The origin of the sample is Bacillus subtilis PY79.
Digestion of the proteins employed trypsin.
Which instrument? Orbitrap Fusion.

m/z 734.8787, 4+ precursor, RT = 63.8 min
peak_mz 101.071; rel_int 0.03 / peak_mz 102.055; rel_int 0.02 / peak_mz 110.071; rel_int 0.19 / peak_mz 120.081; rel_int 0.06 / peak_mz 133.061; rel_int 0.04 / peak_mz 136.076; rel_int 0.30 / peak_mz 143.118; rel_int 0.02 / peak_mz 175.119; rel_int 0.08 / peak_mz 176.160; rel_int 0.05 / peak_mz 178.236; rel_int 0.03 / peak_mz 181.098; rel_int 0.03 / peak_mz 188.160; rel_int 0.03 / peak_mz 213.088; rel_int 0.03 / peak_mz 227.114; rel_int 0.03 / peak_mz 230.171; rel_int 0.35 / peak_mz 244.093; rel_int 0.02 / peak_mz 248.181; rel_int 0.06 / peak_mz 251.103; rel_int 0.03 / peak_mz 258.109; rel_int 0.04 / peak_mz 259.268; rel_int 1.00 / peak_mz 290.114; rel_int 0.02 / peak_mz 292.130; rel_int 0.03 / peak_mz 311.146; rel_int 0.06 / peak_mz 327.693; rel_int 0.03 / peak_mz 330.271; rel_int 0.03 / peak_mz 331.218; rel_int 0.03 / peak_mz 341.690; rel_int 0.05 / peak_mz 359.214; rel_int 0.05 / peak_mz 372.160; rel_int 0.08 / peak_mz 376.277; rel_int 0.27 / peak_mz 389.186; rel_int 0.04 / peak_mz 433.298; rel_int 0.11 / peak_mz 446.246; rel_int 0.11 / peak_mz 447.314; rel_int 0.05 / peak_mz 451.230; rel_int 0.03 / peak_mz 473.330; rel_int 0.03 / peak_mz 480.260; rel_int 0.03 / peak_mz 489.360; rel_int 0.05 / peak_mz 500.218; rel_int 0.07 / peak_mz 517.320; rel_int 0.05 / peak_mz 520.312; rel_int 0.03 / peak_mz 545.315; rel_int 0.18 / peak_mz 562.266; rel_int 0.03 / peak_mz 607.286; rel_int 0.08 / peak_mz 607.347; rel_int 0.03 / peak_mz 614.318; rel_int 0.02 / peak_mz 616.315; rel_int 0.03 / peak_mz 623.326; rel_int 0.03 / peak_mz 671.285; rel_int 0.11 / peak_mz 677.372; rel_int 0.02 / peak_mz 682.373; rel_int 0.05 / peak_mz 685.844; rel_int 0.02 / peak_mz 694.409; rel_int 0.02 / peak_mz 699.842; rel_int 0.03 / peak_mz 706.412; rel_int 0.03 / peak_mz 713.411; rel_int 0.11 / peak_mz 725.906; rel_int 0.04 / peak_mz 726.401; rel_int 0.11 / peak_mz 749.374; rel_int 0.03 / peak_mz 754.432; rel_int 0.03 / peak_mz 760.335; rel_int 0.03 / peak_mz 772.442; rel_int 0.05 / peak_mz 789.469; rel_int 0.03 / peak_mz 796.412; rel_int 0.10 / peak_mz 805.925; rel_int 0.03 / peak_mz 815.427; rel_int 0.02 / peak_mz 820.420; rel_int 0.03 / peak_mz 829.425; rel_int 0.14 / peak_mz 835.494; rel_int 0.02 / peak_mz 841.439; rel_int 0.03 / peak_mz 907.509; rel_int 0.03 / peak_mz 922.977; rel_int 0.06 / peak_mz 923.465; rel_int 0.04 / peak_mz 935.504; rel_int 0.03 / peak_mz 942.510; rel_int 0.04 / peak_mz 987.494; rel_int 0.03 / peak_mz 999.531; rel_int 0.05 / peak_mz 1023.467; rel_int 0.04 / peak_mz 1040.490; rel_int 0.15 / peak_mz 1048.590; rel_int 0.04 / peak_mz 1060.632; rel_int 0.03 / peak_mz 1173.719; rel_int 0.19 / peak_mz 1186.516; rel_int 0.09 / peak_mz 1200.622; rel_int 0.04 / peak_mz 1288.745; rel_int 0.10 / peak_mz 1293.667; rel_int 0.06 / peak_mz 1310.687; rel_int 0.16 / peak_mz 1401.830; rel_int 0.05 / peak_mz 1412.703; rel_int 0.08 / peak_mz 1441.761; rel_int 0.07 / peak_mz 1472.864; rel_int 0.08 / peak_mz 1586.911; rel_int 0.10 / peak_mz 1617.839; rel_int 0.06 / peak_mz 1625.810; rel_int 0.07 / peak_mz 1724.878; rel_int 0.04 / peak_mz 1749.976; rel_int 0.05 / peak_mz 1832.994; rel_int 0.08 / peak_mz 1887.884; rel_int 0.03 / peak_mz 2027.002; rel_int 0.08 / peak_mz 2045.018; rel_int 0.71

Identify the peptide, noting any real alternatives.
[TMT6plex]-SEVHNEDM[Oxidation]YNAIDLATNK[TMT6plex]LER
Confidence: high, 99%
Could also be: none found

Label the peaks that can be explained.
175.119 y1, 1060.632 y7, 1173.719 y8, 1288.745 y9, 1401.830 y10, 1472.864 y11, 1586.911 y12, 1749.976 y13, 446.246 b2, 545.315 b3, 682.373 b4, 341.690 b4++, 796.412 b5, 1040.490 b7, 1023.467 b7-NH3, 517.320 a3, 102.055 immonium E, 110.071 immonium H, 136.076 immonium Y, 230.171 tag ion

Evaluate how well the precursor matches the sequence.
Theoretical m/z = 734.8761, thus error = +3.6 ppm.

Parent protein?
Ribosome hibernation promotion factor (yvyD, P28368), residues 66 to 86.

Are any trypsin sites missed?
Yes: after K18 (1 in all).

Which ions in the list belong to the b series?
b2, b3, b4, b5 and b7.